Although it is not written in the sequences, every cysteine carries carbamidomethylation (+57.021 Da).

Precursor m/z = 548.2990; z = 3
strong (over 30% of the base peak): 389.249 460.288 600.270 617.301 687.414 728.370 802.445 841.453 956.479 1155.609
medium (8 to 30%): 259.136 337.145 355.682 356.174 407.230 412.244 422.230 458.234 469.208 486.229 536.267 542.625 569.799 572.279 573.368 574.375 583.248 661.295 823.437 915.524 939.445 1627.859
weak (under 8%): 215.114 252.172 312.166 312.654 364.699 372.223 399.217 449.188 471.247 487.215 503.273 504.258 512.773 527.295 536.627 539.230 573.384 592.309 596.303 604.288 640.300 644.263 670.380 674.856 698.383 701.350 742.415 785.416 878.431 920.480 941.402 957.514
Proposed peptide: AREENKIDNIAITR (0.99)
Formula: C68H119N23O24; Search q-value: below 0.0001; Measured neutral mass: 1641.875 Da
Peak assignments: y7 at 802.45, b6 at 728.37, y4 at 460.29, y6 at 687.41, b5 at 600.27, b8 at 956.48, y3 at 389.25, b7 at 841.45, b4 at 486.23, b6-NH3^2 at 356.17, y8 at 915.52, precursor-NH3^3 at 542.63, b7-H2O at 823.44, a4 at 458.23, y5 at 573.37, b5-NH3 at 583.25, y2-NH3 at 259.14, b4-NH3 at 469.21, b8-NH3 at 939.45, a5 at 572.28, b6-H2O^2 at 355.68, y3-NH3 at 372.22, b10^2 at 592.31, y7-NH3 at 785.42, y6-NH3 at 670.38

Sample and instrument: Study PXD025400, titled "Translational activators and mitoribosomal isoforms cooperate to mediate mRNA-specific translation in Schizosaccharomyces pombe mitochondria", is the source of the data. Species: Schizosaccharomyces pombe 927. Experimental condition: material: mitochondria; extract: anti-cMyc immunoprecipitate. Enzymatic digestion was performed using trypsin. Tandem mass spectra were obtained on timsTOF Pro.